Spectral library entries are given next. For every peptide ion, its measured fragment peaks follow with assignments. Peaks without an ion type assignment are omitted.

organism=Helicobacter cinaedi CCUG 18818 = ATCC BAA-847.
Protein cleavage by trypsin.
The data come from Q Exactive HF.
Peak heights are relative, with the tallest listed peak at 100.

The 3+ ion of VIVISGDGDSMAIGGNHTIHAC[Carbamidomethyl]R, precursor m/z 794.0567
175.119 8 y1
185.165 94 a2
201.123 6 internal-IS
213.160 100 b2
260.087 4 internal-SGD
282.181 3 internal-VIS-H2O
300.192 8 internal-VIS
312.228 38 b3
335.151 8 y2
406.187 15 y3
543.245 28 y4
561.767 7 y10++
618.307 8 y11++
653.825 9 y12++
656.328 11 y5
753.854 4 y14-H2O++
757.370 13 y6
762.861 14 y14++
840.380 6 y16-NH3++
848.884 17 y16++
894.433 8 y7
906.398 4 y17++
925.912 4 y18-H2O++
926.389 4 y18-NH3++
934.912 12 y18++
969.421 6 y19-H2O++
969.916 11 y19-NH3++
978.426 35 y19++
1008.489 5 y8
1026.446 7 y20-NH3++
1034.967 20 y20++
1065.499 9 y9
1084.499 5 y21++
1085.008 12 y21++ M+1
1105.483 5 y10-NH3
1122.520 57 y10
1235.609 23 y11
1306.651 19 y12
Certainty: near certain, 99%